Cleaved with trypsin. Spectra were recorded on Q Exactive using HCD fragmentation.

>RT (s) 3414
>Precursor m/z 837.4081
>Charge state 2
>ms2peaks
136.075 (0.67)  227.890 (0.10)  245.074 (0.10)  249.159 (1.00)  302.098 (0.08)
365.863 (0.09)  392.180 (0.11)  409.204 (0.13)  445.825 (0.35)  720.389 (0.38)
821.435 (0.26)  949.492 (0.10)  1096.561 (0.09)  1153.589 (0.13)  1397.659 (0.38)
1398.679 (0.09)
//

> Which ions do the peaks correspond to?
136.08 → Imm-Y
245.07 → int. DE
249.16 → a2+
302.10 → int. DEG
392.18 → b3+
409.20 → y3+
720.39 → y6+
821.44 → y7+
949.49 → y8+
1096.56 → y9+
1153.59 → y10+
1397.66 → y12+

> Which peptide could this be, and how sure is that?
YIDEGFQTPTLFDK [0.99]